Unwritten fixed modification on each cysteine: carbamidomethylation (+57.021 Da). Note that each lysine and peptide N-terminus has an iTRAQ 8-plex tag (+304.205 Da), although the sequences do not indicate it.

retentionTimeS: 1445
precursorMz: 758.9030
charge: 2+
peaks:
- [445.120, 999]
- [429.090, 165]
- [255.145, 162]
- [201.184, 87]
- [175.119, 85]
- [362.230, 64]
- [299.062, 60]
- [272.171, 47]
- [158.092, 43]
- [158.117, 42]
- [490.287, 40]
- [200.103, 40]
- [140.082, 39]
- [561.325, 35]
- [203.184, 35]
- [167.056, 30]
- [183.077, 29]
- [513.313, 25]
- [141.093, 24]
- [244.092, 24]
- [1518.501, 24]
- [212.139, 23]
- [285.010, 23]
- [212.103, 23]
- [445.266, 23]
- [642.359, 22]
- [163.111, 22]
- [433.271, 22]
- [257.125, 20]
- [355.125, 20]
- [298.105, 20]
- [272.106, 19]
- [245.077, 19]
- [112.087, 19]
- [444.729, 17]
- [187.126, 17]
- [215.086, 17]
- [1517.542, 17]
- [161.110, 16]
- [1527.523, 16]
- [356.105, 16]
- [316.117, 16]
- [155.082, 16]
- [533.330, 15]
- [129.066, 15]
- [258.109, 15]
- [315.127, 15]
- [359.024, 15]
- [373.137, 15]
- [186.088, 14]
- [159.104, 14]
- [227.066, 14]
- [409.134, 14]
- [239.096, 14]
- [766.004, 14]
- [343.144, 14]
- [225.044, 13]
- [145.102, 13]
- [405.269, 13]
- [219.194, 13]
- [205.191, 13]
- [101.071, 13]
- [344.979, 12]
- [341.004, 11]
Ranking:
1. GAGAAQDEAGLPR: 99%
PTMs: only the fixed ones | Elemental formula: C56[13C]7H105N20[15N]O22 | Monoisotopic mass: 1515.7948 Da | Explained intensity: 22% | Bond coverage: 8 of 12 | Measured neutral mass: 1515.791 Da | Order taken from the database: A5-D7, A9-L11
Identified fragments: 255.145 y(2)-NH3+; 175.119 y(1)+; 362.230 b(1)+; 272.171 y(2)+; 158.092 y(1)-NH3+; 490.287 b(3)+; 561.325 b(4)+; 513.313 y(5)+; 642.359 y(6)+; 433.271 b(2)+; 112.087 Imm-R-NH3; 533.330 a(4)+; 405.269 a(2)+; 101.071 Imm-Q

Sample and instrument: Sampled organism(s): Rattus rattus. Sample conditions: material: INS-1E insulinoma cells; strain: INS-1E. Proteolysis was carried out with trypsin. Spectra were acquired by HCD fragmentation; the instrument was LTQ Orbitrap Velos.